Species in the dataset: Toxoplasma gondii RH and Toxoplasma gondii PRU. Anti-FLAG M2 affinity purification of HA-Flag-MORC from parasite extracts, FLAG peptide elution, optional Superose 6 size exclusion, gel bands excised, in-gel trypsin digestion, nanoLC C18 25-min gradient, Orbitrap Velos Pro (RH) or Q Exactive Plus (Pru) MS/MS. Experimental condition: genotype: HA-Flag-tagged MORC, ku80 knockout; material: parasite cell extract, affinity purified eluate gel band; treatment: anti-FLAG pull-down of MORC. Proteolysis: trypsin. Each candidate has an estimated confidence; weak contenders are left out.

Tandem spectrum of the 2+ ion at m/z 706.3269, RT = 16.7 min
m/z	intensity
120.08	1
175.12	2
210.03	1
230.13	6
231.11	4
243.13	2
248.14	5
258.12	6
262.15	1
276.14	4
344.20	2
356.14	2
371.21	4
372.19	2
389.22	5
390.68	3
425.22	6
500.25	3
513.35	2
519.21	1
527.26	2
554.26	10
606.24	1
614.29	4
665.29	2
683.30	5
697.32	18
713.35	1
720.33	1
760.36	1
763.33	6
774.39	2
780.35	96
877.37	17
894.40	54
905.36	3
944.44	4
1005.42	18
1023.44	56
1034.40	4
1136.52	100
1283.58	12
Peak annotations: 1136.52 = y9, 780.35 = y6, 1023.44 = y8, 894.40 = y7, 1005.42 = y8-H2O, 697.32 = p-H2O^2, 877.37 = y7-NH3, 554.26 = y4, 425.22 = y3, 763.33 = y6-NH3, 258.12 = b2-H2O, 683.30 = y5, 248.14 = a2, 389.22 = b3, 614.29 = b5-H2O, 276.14 = b2, 371.21 = b3-H2O, 390.68 = y6^2, 500.25 = b4-H2O, 665.29 = y5-H2O, 243.13 = LE internal, 356.14 = PEE internal, 372.19 = b3-NH3, 175.12 = y1, 120.08 = imm F, 262.15 = y2, 519.21 = PEEY internal, 606.24 = PEEYS internal
Call: QFLENPEEYSR (near certain, 99%)
Formula: C62H90N16O22
Calculated monoisotopic mass: 1410.6416 Da
Precursor mass error: -1.6 ppm
Explained intensity: 91%
Backbone bonds with an ion: 9 of 10
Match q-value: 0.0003
From protein: Uncharacterized protein (BN1205_031710, B9QND3)
Precursor neutral mass: 1410.639 Da
Residues whose order the peaks leave open: Q1-F2